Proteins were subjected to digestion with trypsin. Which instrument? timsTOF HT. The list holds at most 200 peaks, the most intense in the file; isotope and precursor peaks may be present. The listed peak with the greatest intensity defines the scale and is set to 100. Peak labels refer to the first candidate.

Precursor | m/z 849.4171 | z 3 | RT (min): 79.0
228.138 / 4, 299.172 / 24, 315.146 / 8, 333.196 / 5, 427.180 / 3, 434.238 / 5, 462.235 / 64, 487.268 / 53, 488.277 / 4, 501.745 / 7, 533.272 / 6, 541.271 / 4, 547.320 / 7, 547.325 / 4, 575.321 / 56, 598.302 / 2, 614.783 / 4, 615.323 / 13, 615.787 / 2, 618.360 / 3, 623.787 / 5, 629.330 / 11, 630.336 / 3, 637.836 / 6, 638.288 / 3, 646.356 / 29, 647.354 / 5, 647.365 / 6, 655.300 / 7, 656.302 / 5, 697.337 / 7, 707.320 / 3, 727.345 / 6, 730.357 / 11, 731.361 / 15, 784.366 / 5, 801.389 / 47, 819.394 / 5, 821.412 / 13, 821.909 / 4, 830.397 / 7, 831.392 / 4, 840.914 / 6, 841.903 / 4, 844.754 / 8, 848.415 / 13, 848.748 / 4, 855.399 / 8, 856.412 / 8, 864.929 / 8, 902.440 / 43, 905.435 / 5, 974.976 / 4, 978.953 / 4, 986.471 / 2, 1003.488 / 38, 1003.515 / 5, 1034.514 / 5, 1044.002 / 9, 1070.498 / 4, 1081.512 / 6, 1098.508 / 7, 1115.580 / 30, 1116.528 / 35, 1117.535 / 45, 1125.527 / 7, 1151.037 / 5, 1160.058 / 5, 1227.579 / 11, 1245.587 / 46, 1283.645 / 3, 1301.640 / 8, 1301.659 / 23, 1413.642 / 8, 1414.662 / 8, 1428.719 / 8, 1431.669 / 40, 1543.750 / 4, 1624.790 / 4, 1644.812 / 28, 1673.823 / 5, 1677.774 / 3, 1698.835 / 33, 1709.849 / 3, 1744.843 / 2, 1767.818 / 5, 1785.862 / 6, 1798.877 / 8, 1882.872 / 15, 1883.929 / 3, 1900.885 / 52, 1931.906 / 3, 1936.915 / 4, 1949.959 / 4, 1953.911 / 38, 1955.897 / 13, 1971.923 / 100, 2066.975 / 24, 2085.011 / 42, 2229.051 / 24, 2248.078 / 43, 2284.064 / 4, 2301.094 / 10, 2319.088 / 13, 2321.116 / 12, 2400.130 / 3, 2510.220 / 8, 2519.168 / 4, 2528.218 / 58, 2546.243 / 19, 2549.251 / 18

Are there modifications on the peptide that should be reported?
Yes. On the peptide: deamidation on N7.

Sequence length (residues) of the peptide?
The peptide is 23 residues long.

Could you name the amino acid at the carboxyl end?
Residue: lysine (K).

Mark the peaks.
y2 +WK	333.196
y4 +PG	487.268
y5 +Q	615.323
y6 +D	730.357
y7 +A	801.389
y8 +T	902.440
y9 +T	1003.488
y10 +N	1117.535
y11 +Q	1245.587
y12 +W	1431.669
y14(2+) +PL	821.412
y15 +G	1698.835
y16 +S	1785.862
y17 +N[+0.9840]	1900.885
y18 +A	1971.923
y18(2+)	986.471
y19 +I	2085.011
y20 +Y	2248.078
y21 +A	2319.088
y21(2+)	1160.058
b2 +NL	228.138
b3 +A	299.172
b4 +Y	462.235
b5 +I	575.321
b6 +A	646.356
b9 +N[+0.9840]SG	905.435
b11 +PL	1115.580
b12 +W	1301.659
b14 +QN	1543.750
b15 +T	1644.812
b18 +TAD	1931.906
b22	2400.130
y5-17	598.302
y7-17	784.366
y11-18	1227.579
y11-17(2+)	614.783
y12-18	1413.642
y14-17	1624.790
y15-18(2+)	840.914
y17-18	1882.872
y18-18	1953.911
y19-18	2066.975
y21-18	2301.094
y21-18(2+)	1151.037
b6-17	629.330
b8-18	830.397
b12-18	1283.645
b17-18	1798.877
a4	434.238
a5	547.325
a6	618.360
parent	2546.243
internal WQ	315.146
b6-17+i	630.336
b6+i	647.354
b6+i	647.365
y14(2+)+i	821.909

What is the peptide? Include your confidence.
NLAYIAN[+0.9840]SGPLWQNTTADQPGWK
ID confidence: confident

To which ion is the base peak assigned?
The ion y18 gives the peak at m/z 1971.923; it corresponds to the last 18 residues (ANSGPLWQNTTADQPGWK), charge 1+.

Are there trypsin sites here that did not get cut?
No missed cleavages.

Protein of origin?
Tail fiber protein (A0A6M4B7C7, Pseudomonas phage), residues 480 to 502.

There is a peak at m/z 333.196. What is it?
Assignment for m/z 333.196: y2, i.e. the last 2 residues (WK), charge 1+.